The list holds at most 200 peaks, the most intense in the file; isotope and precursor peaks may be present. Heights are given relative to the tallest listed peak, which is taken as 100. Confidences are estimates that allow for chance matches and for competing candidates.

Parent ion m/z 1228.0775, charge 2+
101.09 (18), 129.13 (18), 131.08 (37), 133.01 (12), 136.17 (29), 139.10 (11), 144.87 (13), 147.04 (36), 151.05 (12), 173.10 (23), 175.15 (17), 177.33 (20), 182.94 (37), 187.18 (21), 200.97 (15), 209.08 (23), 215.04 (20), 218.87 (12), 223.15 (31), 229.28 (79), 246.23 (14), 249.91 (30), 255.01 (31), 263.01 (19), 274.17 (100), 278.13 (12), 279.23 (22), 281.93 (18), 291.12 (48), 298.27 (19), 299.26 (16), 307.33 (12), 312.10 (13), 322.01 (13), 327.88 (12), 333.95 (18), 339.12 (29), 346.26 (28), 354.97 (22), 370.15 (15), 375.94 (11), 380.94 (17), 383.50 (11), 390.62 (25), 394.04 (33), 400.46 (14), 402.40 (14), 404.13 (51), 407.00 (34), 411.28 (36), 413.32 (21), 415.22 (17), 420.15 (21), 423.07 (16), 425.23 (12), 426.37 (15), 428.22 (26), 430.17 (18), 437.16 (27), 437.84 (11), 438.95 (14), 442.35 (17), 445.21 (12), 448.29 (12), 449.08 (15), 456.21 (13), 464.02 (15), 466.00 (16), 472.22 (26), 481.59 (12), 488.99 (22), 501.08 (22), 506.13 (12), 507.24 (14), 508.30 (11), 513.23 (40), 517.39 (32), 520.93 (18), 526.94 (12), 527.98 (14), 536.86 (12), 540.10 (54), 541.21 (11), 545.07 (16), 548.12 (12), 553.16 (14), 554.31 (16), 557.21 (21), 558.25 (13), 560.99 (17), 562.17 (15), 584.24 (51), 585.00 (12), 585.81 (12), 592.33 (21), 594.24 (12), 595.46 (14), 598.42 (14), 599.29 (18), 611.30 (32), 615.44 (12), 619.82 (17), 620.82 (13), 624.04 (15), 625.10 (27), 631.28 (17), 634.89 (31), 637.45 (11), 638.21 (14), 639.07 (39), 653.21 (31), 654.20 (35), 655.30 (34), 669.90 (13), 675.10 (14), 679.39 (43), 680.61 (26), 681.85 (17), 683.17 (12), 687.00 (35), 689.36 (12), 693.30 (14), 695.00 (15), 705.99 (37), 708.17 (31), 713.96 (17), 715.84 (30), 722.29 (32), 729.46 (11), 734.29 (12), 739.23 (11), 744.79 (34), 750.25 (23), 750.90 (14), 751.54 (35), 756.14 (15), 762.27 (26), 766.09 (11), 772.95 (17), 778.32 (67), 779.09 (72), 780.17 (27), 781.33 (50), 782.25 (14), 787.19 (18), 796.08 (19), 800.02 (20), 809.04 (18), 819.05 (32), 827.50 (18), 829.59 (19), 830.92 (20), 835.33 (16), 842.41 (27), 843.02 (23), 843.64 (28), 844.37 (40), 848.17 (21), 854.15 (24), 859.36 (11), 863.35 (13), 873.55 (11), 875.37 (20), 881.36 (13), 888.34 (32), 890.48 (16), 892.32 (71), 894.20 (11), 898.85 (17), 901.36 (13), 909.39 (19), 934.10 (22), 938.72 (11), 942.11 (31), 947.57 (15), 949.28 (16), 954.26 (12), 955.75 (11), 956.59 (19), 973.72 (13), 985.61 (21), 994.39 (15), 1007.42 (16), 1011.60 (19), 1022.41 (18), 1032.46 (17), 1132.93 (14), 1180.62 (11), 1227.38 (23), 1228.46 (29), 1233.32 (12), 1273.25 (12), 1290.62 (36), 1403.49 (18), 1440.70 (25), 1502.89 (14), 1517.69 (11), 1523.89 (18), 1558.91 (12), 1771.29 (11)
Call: IC[+57.0215]YTDVEGNLGVLENVC[+57.0215]DLSGK, probability 99%
PTMs: carbamidomethylation on C2 and carbamidomethylation on C17
Calculated mass: 2454.1407 Da
Precursor mass error: -0.1 ppm
Share of listed intensity explained: 14%
Cleavages seen: 12 of 21
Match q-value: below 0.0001
Protein: WD repeat and HMG-box DNA-binding protein 1 (Wdhd1, P59328)
Position in protein: 288-309
Species: Mus musculus
Order taken from the database: I1-C2, T4-D5, V6-E7, N9-L10, G11-E14, C17-D18, S20-G21
Labelled peaks:
| m/z | ion |
|---|---|
| 136.17 | immonium Y |
| 147.04 | y1 |
| 274.17 | b2 |
| 291.12 | y3 |
| 404.13 | y4 |
| 437.16 | b3 |
| 653.21 | b5 |
| 679.39 | y6 |
| 734.29 | b6-H2O |
| 778.32 | y7 |
| 863.35 | b7-H2O |
| 875.37 | y8-NH3 |
| 881.36 | b7 |
| 892.32 | y8 |
| 1290.62 | y12 |
| 1517.69 | y14 |

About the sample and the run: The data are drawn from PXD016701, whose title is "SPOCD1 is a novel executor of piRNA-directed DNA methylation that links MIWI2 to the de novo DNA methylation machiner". Organism of origin: Mus musculus. Conditions of this sample: material: foetal testis; time: embryonic day 16.5; genotype: wild type; treatment: benzonase; extract: anti-HA immunoprecipitation. Peptides were produced with trypsin as the protease. Acquired on Orbitrap Fusion Lumos with HCD. Fragment m/z values are accurate only to about 0.5.